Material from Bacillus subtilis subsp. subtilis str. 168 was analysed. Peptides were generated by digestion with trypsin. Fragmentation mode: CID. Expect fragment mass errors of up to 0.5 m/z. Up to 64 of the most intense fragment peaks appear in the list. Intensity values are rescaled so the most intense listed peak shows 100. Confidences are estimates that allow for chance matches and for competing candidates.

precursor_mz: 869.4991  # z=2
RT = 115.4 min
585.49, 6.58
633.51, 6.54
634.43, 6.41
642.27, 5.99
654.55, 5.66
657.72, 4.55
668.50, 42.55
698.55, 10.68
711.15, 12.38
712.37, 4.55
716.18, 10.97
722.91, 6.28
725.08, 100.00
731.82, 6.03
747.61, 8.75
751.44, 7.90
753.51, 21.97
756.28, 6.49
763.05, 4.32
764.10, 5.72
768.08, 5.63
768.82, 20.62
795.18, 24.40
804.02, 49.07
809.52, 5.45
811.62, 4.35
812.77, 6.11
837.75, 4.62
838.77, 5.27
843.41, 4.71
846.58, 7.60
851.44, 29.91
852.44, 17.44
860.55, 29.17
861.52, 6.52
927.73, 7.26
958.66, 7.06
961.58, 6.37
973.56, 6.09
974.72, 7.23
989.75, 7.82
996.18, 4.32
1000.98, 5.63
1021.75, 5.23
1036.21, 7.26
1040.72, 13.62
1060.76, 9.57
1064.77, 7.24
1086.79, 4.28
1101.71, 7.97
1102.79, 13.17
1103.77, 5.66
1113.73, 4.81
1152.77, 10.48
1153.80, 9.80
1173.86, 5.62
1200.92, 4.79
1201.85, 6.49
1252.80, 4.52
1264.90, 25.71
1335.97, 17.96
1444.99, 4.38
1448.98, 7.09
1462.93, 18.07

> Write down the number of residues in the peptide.
The peptide has 17 residues.

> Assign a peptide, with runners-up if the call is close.
KFPLVLGGDHSIAIGTL 99%

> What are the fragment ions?
811.62: y8, 1040.72: y11 +GGD, 1153.80: y12 +L, 1252.80: y13 +V, 1462.93: y15 +PL, 585.49: b5, 698.55: b6 +L, 812.77: b8 +GG, 927.73: b9 +D, 1064.77: b10 +H, 1264.90: b12 +SI, 1335.97: b13 +A, 668.50: b13(2+), 1448.98: b14 +I, 725.08: b14(2+), 753.51: b15(2+) +G, 804.02: b16(2+) +T, 1444.99: y15-H2O, 860.55: parent-H2O(2+)

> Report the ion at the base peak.
m/z 725.08 corresponds to b14(2+), i.e. the first 14 residues (KFPLVLGGDHSIAI), charge 2+.

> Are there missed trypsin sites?
1, namely after K1.

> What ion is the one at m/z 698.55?
m/z 698.55 is b6: the first 6 residues (KFPLVL), charge 1+.

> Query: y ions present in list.
y8, y11, y12, y13 and y15.